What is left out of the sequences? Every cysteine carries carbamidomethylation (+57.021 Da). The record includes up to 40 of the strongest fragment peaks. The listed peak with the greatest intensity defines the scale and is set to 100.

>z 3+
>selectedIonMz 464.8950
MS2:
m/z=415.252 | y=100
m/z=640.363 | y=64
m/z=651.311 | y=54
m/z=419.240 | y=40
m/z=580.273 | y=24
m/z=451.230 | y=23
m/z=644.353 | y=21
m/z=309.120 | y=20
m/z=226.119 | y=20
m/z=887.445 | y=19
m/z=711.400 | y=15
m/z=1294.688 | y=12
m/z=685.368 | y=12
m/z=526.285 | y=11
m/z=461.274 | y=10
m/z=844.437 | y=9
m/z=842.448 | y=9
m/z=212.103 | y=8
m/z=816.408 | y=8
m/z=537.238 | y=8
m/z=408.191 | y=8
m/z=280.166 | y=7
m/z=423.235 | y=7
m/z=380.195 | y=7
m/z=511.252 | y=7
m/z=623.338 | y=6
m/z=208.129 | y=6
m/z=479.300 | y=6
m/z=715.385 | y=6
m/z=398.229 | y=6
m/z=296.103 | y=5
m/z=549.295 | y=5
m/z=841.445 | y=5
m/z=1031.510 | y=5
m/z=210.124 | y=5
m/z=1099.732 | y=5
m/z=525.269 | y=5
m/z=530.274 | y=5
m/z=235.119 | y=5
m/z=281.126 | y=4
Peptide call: KS(+79.97)PLAMSHASGVK
Confidence in the match: 0.90
PTMs: phosphorylation on S2 | Molecular formula: C56H98N17O20PS | Mass error: -0.0 ppm | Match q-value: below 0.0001 | Organism: Homo sapiens | Observed mass: 1391.663 Da | Residues whose order the peaks leave open: K1-S2, P3-L4, S7-H8, A9-K13
Annotated peaks:
461.274 → y5
685.368 → y7
816.408 → y8
887.445 → y9
549.295 → y11^2
296.103 → b2
479.300 → b5-H3PO4
525.269 → b11-H3PO4^2

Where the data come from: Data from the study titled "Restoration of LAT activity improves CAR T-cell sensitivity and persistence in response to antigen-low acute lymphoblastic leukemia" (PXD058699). This sample is of Homo sapiens origin. Peptides were produced with trypsin as the protease. Mass spectrometer used: Q Exactive HF-X. Multiply charged fragments may be listed at their singly charged m/z, since the data were charge-deconvoluted.